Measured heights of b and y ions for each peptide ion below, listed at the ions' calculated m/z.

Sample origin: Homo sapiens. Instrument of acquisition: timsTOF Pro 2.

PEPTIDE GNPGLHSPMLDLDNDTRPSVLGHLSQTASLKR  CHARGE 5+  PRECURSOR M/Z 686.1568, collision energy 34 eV
(303.2139,14.9) = y2 / (380.6905,21.4) = b8++ / (445.7563,100.0) = y8++ / (502.2984,29.2) = y9++ / (503.3300,46.8) = y4
(570.8278,40.3) = y10++ / (574.3671,53.9) = y5 / (599.3386,14.9) = y11++ / (655.8806,34.4) = y12++ / (675.4148,21.4) = y6
(705.4148,20.1) = y13++ / (797.4572,16.9) = y15++ / (803.4734,33.1) = y7 / (890.5054,27.3) = y8 / (891.4141,14.3) = b9
(926.0316,38.3) = y17++ / (1003.5895,29.9) = y9 / (1009.4734,27.3) = b19++ / (1040.5665,7.1) = y19++ / (1059.0077,26.0) = b20++
(1119.5251,7.8) = b11 / (1140.6484,15.6) = y10 / (1212.1355,17.5) = y22++

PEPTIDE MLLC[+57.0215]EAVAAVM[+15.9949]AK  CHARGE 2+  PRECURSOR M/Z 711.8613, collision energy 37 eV
(218.1499,100.0) = y2 / (464.2537,63.7) = y4 / (606.3279,54.9) = y6 / (718.3262,24.2) = b6 / (1065.5067,25.3) = y10
(1178.5908,38.5) = y11 / (1205.5728,56.1) = b11 / (1276.6099,79.1) = b12 / (1291.6748,11.0) = y12

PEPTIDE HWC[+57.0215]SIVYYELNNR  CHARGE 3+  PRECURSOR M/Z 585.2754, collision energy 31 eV
(289.1619,12.6) = y2 / (324.1455,43.9) = b2 / (403.2048,16.5) = y3 / (484.1761,14.3) = b3 / (516.2889,100.0) = y4
(571.2082,29.7) = b4 / (645.3315,57.1) = y5 / (684.2922,31.9) = b5 / (783.3607,45.6) = b6 / (808.3948,44.5) = y6
(946.4240,13.2) = b7 / (971.4581,37.4) = y7 / (1070.5265,26.9) = y8

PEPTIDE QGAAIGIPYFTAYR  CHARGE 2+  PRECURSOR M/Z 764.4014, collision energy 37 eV
(257.1244,25.0) = b3 / (328.1616,62.9) = b4 / (409.2194,56.1) = y3 / (441.2456,24.1) = b5 / (498.2671,47.4) = b6
(510.2671,62.1) = y4 / (611.3511,25.0) = b7 / (708.4039,19.0) = b8 / (917.4516,100.0) = y7 / (1030.5356,11.2) = y8
(1087.5571,43.1) = y9 / (1190.6205,9.5) = b12 / (1200.6411,26.7) = y10 / (1271.6783,27.6) = y11 / (1342.7155,29.3) = y12
(1399.7368,33.6) = y13

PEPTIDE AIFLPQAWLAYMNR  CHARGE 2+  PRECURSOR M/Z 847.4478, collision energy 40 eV
(332.1969,100.0) = b3 / (420.2024,34.8) = y3 / (445.2809,60.9) = b4 / (583.2657,43.5) = y4 / (654.3028,20.0) = y5
(670.3923,51.3) = b6 / (767.3868,20.9) = y6 / (927.5087,25.2) = b8 / (953.4662,25.2) = y7 / (1024.5033,22.6) = y8
(1152.5619,13.9) = y9 / (1249.6146,75.6) = y10 / (1274.6932,20.9) = b11

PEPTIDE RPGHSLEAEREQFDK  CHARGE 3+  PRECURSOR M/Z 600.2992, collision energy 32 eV
(389.2037,27.0) = b7++ / (411.7089,44.0) = y6++ / (448.2415,59.0) = b4 / (489.2436,100.0) = b9++ / (511.7487,68.0) = y8++
(535.2736,24.0) = b5 / (567.2941,30.0) = b10++ / (631.8154,55.0) = b11++ / (648.3576,43.0) = b6 / (695.8447,38.0) = b12++
(826.8924,44.0) = b14++

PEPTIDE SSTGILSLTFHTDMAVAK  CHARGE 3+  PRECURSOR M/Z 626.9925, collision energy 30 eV
(436.7184,25.0) = y8++ / (446.2245,38.0) = b5 / (510.2526,59.8) = y9++ / (519.2960,21.7) = y5 / (560.7764,47.8) = y10++
(617.3184,10.9) = y11++ / (634.3229,40.2) = y6 / (660.8345,10.9) = y12++ / (717.3765,27.2) = y13++ / (735.3705,62.0) = y7
(781.8796,72.8) = b15++ / (802.4293,27.2) = y15++ / (831.4138,25.0) = b16++ / (852.9531,100.0) = y16++ / (872.4294,47.8) = y8
(1019.4979,12.0) = y9 / (1120.5455,33.7) = y10 / (1233.6296,27.2) = y11 / (1433.7457,48.9) = y13

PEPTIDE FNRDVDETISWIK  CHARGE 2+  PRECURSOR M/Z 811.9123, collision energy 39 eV
(260.1969,38.9) = y2 / (418.2197,68.1) = b3 / (446.2762,13.9) = y3 / (533.2466,15.3) = b4 / (533.3082,16.7) = y4
(632.3151,47.2) = b5 / (646.3923,51.4) = y5 / (747.3420,58.3) = b6 / (876.3846,45.8) = b7 / (876.4825,13.9) = y7
(977.4323,73.6) = b8 / (1090.5164,38.9) = b9 / (1177.5483,52.8) = b10 / (1205.6049,100.0) = y10 / (1363.6277,58.3) = b11
(1476.7118,13.9) = b12

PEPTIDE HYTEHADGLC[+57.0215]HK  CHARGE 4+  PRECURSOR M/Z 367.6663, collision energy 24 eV
(284.1717,59.1) = y2 / (301.1295,59.1) = b2 / (334.6430,100.0) = b5++ / (365.1711,40.9) = y6++ / (370.1616,32.7) = b6++
(531.2198,50.9) = b4 / (584.2642,19.1) = y10++ / (614.3079,23.6) = y5 / (800.3719,60.9) = y7 / (1024.4482,24.5) = b9

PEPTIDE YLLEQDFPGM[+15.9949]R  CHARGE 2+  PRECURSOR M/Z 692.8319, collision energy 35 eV
(277.1547,33.7) = b2 / (379.1758,24.7) = y3 / (390.2387,58.4) = b3 / (476.2286,100.0) = y4 / (519.2813,57.3) = b4
(623.2970,60.7) = y5 / (647.3399,49.4) = b5 / (738.3239,49.4) = y6 / (762.3668,11.2) = b6 / (866.3825,27.0) = y7
(909.4352,24.7) = b7 / (995.4251,55.1) = y8 / (1108.5092,51.7) = y9

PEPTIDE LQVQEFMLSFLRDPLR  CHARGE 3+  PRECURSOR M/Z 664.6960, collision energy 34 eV
(242.1499,45.5) = b2 / (385.2558,100.0) = y3 / (502.2878,27.3) = y8++ / (558.8298,23.9) = y9++ / (624.3501,60.2) = y10++
(697.8843,48.9) = y11++ / (762.4056,70.5) = y12++ / (826.4349,26.1) = y13++ / (875.9691,28.4) = y14++ / (939.9984,76.1) = y15++